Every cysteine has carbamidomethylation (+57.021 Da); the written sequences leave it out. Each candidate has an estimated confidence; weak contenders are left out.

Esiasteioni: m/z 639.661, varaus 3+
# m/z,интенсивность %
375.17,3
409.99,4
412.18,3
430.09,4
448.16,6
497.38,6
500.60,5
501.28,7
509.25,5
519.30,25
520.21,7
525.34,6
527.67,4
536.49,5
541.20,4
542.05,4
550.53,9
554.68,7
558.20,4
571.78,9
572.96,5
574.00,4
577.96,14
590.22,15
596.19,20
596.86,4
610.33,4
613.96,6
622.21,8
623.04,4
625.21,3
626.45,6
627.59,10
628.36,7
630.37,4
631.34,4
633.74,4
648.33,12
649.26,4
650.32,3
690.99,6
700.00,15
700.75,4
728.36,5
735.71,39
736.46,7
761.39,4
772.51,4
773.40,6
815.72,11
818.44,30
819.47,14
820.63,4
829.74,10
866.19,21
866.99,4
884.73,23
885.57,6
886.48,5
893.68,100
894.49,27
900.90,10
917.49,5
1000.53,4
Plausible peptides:
1. ADTCPEVKVVGLEGSDKL | 0.99
Modifications: only the fixed ones
Molecular formula: C81H137N21O30S
Calculated monoisotopic mass: 1915.9561 Da
Bond coverage: 13 of 17
Source protein: Ficolin-1 (FCN1, O00602)
Organism: Homo sapiens
Precursor neutral mass: 1915.961 Da
Termini: one end was not made by the enzyme
Residues the ladder does not order: A1-D2, P5-E6, K8-V9, G14-S15
Fragment assignments: 375.17 [y3] | 519.30 [y5] | 648.33 [y6] | 761.39 [y7] | 818.44 [y8] | 917.49 [y9] | 622.21 [y12(2+)] | 735.71 [y14(2+)] | 815.72 [y15(2+)] | 866.19 [y16(2+)] | 577.96 [y16(3+)] | 448.16 [b4] | 773.40 [b7] | 1000.53 [b9] | 550.53 [b10(2+)] | 700.00 [b13(2+)] | 829.74 [b16(2+)] | 893.68 [b17(2+)] | 596.19 [b17(3+)] | 630.37 [y6-H2O] | 884.73 [b17-H2O(2+)] | 520.21 [y5 isotope] | 649.26 [y6 isotope] | 819.47 [y8 isotope]

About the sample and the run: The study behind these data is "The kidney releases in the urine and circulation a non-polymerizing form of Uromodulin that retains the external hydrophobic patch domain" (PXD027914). The biological source of the sample is Homo sapiens. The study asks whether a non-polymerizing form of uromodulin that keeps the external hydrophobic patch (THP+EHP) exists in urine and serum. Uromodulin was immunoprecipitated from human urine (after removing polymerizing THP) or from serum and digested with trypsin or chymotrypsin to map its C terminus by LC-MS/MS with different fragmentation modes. Sample details: method: Orbitrap Fusion Lumos, chymotrypsin digest, CID. Enzyme used for proteolysis: chymotrypsin. Tandem mass spectra were obtained by CID. Low-resolution MS/MS; allow 0.5 m/z on fragment masses.